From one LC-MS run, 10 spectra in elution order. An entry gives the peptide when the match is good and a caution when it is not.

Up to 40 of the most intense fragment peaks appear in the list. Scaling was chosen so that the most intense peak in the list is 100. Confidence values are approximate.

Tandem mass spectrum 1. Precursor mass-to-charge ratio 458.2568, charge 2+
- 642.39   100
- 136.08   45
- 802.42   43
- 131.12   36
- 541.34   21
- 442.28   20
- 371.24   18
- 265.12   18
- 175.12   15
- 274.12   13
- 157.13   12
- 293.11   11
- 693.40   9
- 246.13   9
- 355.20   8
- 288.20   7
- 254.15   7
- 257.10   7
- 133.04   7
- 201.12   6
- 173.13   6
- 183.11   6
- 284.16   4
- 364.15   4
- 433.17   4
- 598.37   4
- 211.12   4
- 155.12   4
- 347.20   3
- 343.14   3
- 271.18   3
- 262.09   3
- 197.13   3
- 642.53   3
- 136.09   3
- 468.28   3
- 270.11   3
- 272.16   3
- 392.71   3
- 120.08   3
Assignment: LC[Carbamidomethyl]TVAT[Dehydrated]LR
Estimated probability: 0.90
Other contenders: nothing close
Share of listed intensity explained: 62%
Ions assigned:
133.04	immonium C(cam)
173.13	TV-CO internal
175.12	y1
183.11	TV-H2O internal
197.13	T[Dehydrated]L internal
201.12	TV internal
246.13	a2
254.15	VAT[Dehydrated] internal
262.09	C[Carbamidomethyl]T internal
271.18	y5++
272.16	TVA internal
274.12	b2
288.20	y2
355.20	TVAT[Dehydrated] internal
371.24	y3
392.71	y7-H2O++
442.28	y4
541.34	y5
642.39	y6
802.42	y7

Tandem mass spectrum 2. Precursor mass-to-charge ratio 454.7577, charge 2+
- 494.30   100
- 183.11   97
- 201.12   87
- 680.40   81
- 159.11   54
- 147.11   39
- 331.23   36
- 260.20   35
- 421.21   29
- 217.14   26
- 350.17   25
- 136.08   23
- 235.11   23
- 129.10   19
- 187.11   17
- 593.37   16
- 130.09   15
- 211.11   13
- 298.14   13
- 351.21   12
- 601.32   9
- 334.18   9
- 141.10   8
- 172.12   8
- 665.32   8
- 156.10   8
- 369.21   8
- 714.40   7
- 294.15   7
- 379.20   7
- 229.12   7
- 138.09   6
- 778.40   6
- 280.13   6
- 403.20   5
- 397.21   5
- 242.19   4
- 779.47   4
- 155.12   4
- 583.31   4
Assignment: EVSVYALK
Estimated probability: 0.99
Other contenders: nothing close
Share of listed intensity explained: 73%
Ions assigned:
129.10	y1-H2O
130.09	y1-NH3
136.08	immonium Y
147.11	y1
159.11	VS-CO internal
187.11	VS internal
201.12	a2
211.11	b2-H2O
229.12	b2
235.11	YA internal
242.19	y2-H2O
260.20	y2
298.14	b3-H2O
331.23	y3
334.18	VYA internal
350.17	SVY internal
397.21	b4-H2O
421.21	SVYA internal
494.30	y4
593.37	y5
680.40	y6
779.47	y7

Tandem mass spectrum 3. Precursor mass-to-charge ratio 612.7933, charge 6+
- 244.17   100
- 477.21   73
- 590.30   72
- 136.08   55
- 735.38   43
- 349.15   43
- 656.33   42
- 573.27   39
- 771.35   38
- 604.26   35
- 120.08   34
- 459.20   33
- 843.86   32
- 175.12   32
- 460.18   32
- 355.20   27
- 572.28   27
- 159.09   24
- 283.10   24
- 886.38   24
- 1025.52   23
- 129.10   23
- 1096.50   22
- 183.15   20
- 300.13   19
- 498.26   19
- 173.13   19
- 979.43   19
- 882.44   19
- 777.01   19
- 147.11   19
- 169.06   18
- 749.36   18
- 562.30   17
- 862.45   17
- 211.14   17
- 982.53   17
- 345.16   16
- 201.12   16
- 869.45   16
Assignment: QGYQLIEGNQVLHSFTAVC[Carbamidomethyl]QDDGTWH[Carbamidomethyl]RAMPR
Estimated probability: 0.30
Other contenders: nothing close
Ions assigned:
120.08	immonium F
136.08	immonium Y
159.09	immonium W
169.06	b2-NH3
175.12	y1
300.13	GNQ internal
345.16	GTW internal
349.15	b3
459.20	b4-H2O
460.18	b4-NH3
477.21	b4
562.30	a5
572.28	b5-H2O
573.27	b5-NH3
590.30	b5
777.01	y19+++
843.86	y13++
979.43	y16++
1096.50	y18++

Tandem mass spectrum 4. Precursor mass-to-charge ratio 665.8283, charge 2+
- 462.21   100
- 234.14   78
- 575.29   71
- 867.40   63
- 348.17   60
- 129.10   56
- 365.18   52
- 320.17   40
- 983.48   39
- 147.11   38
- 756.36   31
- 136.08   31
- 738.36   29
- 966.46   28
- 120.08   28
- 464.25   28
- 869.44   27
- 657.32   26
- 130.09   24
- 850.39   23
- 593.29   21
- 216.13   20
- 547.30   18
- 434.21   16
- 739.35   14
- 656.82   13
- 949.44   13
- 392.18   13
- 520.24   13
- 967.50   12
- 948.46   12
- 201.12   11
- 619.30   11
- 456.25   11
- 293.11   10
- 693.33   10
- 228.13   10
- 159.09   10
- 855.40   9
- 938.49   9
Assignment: LN[Ammonia-loss]HNLYEVMSK
Estimated probability: 0.60
Other contenders: nothing close
Ions assigned:
129.10	y1-H2O
130.09	y1-NH3
136.08	immonium Y
147.11	y1
216.13	y2-H2O
228.13	NL internal
234.14	y2
293.11	YE internal
320.17	a3
348.17	b3
365.18	y3
392.18	YEV internal
434.21	b7++
462.21	b4
464.25	y4
520.24	NLYE internal
547.30	a5
575.29	b5
593.29	y5
656.82	precursor-H2O++
657.32	precursor-NH3++
738.36	b6
756.36	y6
867.40	b7
869.44	y7
948.46	b8-H2O
949.44	b8-NH3
966.46	b8
983.48	y8

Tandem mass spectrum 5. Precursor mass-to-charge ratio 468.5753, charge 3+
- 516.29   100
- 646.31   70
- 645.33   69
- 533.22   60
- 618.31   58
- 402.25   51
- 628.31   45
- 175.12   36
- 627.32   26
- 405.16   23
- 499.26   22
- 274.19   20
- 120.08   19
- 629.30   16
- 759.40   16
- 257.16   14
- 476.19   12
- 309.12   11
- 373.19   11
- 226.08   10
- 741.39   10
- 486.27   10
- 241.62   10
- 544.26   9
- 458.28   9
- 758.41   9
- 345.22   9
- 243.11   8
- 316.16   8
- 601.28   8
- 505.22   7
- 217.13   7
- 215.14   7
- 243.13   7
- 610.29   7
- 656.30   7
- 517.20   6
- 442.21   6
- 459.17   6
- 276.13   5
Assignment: C[Carbamidomethyl]PFAGILENGAVR
Estimated probability: 0.99
Other contenders: nothing close
Share of listed intensity explained: 87%
Ions assigned:
120.08	immonium F
175.12	y1
215.14	LE-CO internal
243.11	NGA internal
243.13	LE internal
257.16	y2-NH3
274.19	y2
276.13	FAG internal
316.16	PFA internal
345.22	y3
373.19	PFAG internal
402.25	y4
405.16	b3
476.19	b4
486.27	PFAGI internal
499.26	y5-NH3
505.22	a5
516.29	y5
533.22	b5
618.31	a6
627.32	y6-H2O
628.31	y6-NH3
645.33	y6
646.31	b6
741.39	b7-H2O
758.41	y7
759.40	b7

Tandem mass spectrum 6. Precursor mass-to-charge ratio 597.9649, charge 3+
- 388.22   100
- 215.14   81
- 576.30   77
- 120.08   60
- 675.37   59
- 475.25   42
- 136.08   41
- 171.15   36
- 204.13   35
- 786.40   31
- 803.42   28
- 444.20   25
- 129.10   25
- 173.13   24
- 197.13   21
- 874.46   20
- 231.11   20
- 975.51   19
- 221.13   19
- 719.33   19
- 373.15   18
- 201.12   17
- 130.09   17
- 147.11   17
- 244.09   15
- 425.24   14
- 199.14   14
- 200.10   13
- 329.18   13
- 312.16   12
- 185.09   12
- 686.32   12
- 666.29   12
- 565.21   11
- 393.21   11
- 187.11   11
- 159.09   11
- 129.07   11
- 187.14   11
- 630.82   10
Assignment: EISIQDMTAQVTSPSGK
Estimated probability: 0.99
Other contenders: nothing close
Share of listed intensity explained: 65%
Ions assigned:
129.10	y1-H2O
130.09	y1-NH3
147.11	y1
173.13	IS-CO internal
185.09	SP internal
187.11	y2-NH3
201.12	IS internal
204.13	y2
215.14	a2
244.09	QD internal
312.16	b3-H2O
329.18	y7-H2O++
388.22	y4
393.21	y8-H2O++
425.24	b4-H2O
475.25	y5
576.30	y6
675.37	y7
786.40	y8-NH3
803.42	y8
874.46	y9
975.51	y10

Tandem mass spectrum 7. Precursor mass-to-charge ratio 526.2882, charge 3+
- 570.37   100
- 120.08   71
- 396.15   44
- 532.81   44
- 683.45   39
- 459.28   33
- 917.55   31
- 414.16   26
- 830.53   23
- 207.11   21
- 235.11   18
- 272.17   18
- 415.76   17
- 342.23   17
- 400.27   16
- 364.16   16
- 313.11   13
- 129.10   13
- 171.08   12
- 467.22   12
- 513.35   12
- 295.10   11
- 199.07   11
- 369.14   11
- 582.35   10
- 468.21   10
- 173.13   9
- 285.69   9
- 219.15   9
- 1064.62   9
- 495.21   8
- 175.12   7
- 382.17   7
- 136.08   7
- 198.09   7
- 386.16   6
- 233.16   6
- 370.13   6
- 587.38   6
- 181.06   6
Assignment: [Glu->pyro-Glu]-ESNTVFSFLGLKPR
Estimated probability: 0.75
Other contenders: nothing close
Ions assigned:
120.08	immonium F
171.08	a2
175.12	y1
181.06	b2-H2O
199.07	b2
207.11	FS-CO internal
235.11	FS internal
272.17	y2
285.69	y5++
295.10	b3-H2O
313.11	b3
342.23	y6++
364.16	FSF-H2O internal
382.17	FSF internal
386.16	a4
396.15	b4-H2O
400.27	y3
414.16	b4
415.76	y7++
459.28	y8++
495.21	b5-H2O
513.35	y4
532.81	y9++
570.37	y5
582.35	y10++
683.45	y6
830.53	y7
917.55	y8
1064.62	y9

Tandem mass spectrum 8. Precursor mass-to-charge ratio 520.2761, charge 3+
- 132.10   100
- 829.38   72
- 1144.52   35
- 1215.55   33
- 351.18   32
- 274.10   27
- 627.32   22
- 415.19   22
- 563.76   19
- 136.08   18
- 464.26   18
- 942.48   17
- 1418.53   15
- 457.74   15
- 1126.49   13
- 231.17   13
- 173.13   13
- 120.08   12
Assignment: VNHLYSDLSDALVI
Estimated probability: 0.99
Other contenders: nothing close
Share of listed intensity explained: 86%
Ions assigned:
132.10	y1
136.08	immonium Y
231.17	y2
274.10	SDA internal
351.18	b3
415.19	b7++
464.26	b4
563.76	b10-H2O++
627.32	b5
829.38	b7
942.48	b8
1144.52	b10
1215.55	b11

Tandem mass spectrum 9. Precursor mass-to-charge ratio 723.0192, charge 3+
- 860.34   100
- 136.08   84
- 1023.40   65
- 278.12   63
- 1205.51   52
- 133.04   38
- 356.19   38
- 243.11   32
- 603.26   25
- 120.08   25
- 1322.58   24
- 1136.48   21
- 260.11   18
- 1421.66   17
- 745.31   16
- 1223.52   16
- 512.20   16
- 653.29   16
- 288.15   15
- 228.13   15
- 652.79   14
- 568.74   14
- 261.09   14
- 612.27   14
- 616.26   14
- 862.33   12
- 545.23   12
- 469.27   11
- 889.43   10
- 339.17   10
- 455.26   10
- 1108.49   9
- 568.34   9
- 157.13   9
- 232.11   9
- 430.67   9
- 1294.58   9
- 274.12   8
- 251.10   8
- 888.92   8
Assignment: RMPC[Carbamidomethyl]AEDYLSVVLNQLC[Carbamidomethyl]V
Estimated probability: 0.99
Other contenders: nothing close
Share of listed intensity explained: 88%
Ions assigned:
133.04	immonium C(cam)
136.08	immonium Y
228.13	LN internal
243.11	NQ internal
260.11	y2-H2O
274.12	LC[Carbamidomethyl] internal
278.12	y2
288.15	b2
356.19	LNQ internal
430.67	b7++
455.26	VLNQ internal
469.27	LNQL internal
512.20	b8++
545.23	b4
568.74	b9++
603.26	b10-H2O++
612.27	b10++
616.26	b5
652.79	b11-H2O++
653.29	b11-H2O++ isotope
745.31	b6
860.34	b7
888.92	b15++
1023.40	b8
1108.49	a9
1136.48	b9
1205.51	b10-H2O
1223.52	b10
1294.58	a11
1322.58	b11
1421.66	b12

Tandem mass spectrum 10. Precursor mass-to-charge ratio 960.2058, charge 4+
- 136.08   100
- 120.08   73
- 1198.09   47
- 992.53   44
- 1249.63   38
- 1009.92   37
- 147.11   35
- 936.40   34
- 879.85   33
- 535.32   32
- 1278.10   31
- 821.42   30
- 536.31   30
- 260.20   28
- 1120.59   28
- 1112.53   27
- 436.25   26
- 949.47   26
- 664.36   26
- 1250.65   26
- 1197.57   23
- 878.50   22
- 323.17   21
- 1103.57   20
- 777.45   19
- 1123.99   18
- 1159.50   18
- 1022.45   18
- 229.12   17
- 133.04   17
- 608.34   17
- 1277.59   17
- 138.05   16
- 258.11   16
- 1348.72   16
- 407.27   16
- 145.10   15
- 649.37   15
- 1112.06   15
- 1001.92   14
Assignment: ATPPQIVNGDQYC[Carbamidomethyl]GDYELFVEAVEQNTLQEFLK with a sodium ion in place of a proton (+21.982 Da) (unlocalised)
Estimated probability: 0.40
Other contenders: nothing close
Ions assigned:
120.08	immonium F
133.04	immonium C(cam)
136.08	immonium Y
145.10	a2
147.11	y1
229.12	VE internal
258.11	EQ internal
260.20	y2
323.17	PPQ internal
407.27	y3
436.25	PPQI internal
536.31	y4
608.34	b6
649.37	PPQIVN internal
664.36	y5
777.45	y6
878.50	y7
992.53	y8
1103.57	y9-NH3
1120.59	y9
1197.57	y20++
1249.63	y10
1277.59	y21++
1278.10	y21++ isotope
1348.72	y11

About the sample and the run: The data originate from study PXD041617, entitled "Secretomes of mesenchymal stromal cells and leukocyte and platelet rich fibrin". Sample: Homo sapiens. Conditions of this sample: material: L-PRF conditioned medium; extract: conditioned medium, 3 kDa ultrafiltration. Protease for the digest: trypsin. The mass spectrometer used was LTQ Orbitrap Elite, with HCD as the fragmentation method.